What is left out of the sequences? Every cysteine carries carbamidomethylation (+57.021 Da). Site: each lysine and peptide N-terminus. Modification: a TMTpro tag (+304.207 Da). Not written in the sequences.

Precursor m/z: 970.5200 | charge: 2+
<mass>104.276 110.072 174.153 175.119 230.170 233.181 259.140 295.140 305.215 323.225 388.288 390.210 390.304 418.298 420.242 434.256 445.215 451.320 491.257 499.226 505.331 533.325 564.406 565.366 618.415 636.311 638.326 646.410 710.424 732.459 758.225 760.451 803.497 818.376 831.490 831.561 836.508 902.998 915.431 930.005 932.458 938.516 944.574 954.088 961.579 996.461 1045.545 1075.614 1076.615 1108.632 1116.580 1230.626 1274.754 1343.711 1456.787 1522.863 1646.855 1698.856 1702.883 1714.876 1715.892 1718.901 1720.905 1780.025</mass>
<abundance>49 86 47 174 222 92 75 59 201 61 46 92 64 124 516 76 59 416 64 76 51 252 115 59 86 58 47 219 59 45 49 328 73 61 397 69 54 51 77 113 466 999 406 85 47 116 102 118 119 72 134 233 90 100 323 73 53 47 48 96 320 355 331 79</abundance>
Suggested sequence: DLLNALPNM[Oxidation]FTNTR (0.99)
Modified residues: oxidation on M9
Precursor error: +5.0 ppm
Bonds covered: 10 of 13
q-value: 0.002
Protein's organism: Homo sapiens
Measured neutral mass: 1939.025 Da
Residues the ladder does not order: P7-M9, N12-T13
Peak assignments:
precursor-CH4SO++ 938.516
b1 420.242
y8-CH4SO 932.458
b6 944.574
b5 831.490
b4 760.451
y13-CH4SO 1456.787
b2 533.325
y11-CH4SO 1230.626
b3 646.410
cleaved tag 305.215
y1 175.119
y10-CH4SO 1116.580
y8 996.461
y9-CH4SO 1045.545
y12-CH4SO 1343.711
y3 390.210
a3 618.415
y2-NH3 259.140
a5 803.497
y4 491.257
b12-H2O 1646.855
a2 505.331
y5 638.326
a4 732.459

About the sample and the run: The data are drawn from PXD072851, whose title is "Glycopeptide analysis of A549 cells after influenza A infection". Experimental condition: organism: Homo sapiens; influenza A virus; strain: A549; material: cells; fraction: F13. The protease used was trypsin. Note that fragmentation was by HCD.